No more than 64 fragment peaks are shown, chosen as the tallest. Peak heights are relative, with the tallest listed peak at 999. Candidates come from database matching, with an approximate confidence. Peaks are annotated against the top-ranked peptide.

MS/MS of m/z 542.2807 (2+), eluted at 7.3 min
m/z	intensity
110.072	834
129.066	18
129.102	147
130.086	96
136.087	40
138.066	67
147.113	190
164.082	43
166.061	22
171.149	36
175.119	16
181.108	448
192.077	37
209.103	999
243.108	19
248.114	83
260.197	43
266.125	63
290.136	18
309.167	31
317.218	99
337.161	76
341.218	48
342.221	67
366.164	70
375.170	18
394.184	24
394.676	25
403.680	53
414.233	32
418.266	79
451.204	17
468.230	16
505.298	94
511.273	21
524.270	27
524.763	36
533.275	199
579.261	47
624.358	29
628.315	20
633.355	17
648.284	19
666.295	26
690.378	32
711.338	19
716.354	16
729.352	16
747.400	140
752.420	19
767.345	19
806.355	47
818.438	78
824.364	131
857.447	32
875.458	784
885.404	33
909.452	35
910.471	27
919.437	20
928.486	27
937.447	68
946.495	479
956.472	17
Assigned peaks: 147.113: y1 +K, 260.197: y2 +L, 317.218: y3 +G, 418.266: y4 +T, 505.298: y5 +S, 633.355: y6 +Q, 690.378: y7 +G, 747.400: y8 +G, 818.438: y9 +A, 875.458: y10 +G, 946.495: y11 +A, 209.103: b2 +HA, 266.125: b3 +G, 337.161: b4 +A, 394.184: b5 +G, 451.204: b6 +G, 579.261: b7 +Q, 290.136: b7++, 666.295: b8 +S, 767.345: b9 +T, 824.364: b10 +G, 937.447: b11 +L, 129.102: y1-H2O, 130.086: y1-NH3, 857.447: y10-H2O, 928.486: y11-H2O, 248.114: b3-H2O, 648.284: b8-H2O, 375.170: b9-H2O++, 806.355: b10-H2O, 403.680: b10-H2O++, 919.437: b11-H2O, 181.108: a2, 309.167: a4, 909.452: a11, 533.275: prec-H2O++, 129.066: AG internal, 243.108: GGQ internal, 110.072: Imm-H
First choice: HAGAGGQSTGLK
Match confidence: confident
Modifications: none
Theoretical neutral mass: 1082.5469 Da
Intensity explained: 88%
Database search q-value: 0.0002
Protein: 1,3-beta-glucan synthase/callose synthase catalytic subunit (A0A0F7SRW0)
Organism: Phaffia rhodozyma
Observed mass: 1082.547 Da
Order taken from the database: none

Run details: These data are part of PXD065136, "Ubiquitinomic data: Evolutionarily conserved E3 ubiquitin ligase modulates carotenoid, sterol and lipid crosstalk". This sample is of Phaffia rhodozyma origin. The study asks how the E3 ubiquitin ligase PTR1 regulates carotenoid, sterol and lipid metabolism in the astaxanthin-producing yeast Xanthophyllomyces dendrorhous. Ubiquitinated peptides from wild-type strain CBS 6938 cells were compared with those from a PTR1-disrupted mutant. Experimental condition: strain: CBS 6938; material: cells; time: 12 h culture; extract: K-ε-GG ubiquitin remnant peptide enrichment. The protease used was trypsin. MS instrument: Q Exactive HF-X | fragmentation: HCD.